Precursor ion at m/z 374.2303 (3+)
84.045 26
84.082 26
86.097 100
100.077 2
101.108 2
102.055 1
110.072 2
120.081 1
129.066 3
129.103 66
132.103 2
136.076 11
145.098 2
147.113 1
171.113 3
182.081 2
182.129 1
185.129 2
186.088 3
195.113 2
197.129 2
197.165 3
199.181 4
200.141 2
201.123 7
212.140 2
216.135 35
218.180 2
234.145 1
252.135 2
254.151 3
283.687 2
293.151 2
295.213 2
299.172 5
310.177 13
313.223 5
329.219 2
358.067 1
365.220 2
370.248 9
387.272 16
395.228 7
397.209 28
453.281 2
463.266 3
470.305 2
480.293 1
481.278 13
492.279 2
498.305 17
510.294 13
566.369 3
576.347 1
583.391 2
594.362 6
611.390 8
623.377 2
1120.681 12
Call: KALGQLISKY
Assignment confidence: 99%
Monoisotopic mass: 1119.6652 Da
Intensity explained: 72%
Protein: GPI-anchor transamidase component PIGT (PIGT, Q969N2)
Location: 71-80
Precursor neutral mass: 1119.669 Da
Residues whose order the peaks leave open: K1-A2
Fragment ions: imm Q-NH3 = 84.045, imm K-NH3 = 84.082, imm L/I = 86.097, a1 = 101.108, imm Y = 136.076, int LG = 171.113, y1 = 182.081, b2-H2O = 182.129, int AL = 185.129, int GQ = 186.088, b2 = 200.141, int IS = 201.123, int SK = 216.135, y2-NH3 = 293.151, b3-H2O = 295.213, int LGQ = 299.172, y2 = 310.177, b3 = 313.223, int ISK = 329.219, b4 = 370.248, y3 = 397.209, b9++ = 470.305, b5-H2O = 480.293, b5-NH3 = 481.278, y4-H2O = 492.279, b5 = 498.305, y4 = 510.294, a6 = 583.391, b6-NH3 = 594.362, b6 = 611.390, y5 = 623.377, p = 1120.681

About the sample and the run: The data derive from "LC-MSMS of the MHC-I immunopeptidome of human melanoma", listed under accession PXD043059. Sampled organism(s): Homo sapiens. Sample conditions: extract: MHC class I immunoprecipitated peptides. Keep in mind that nobody digested this sample with a protease before measuring it. The spectra were recorded on orbitrap.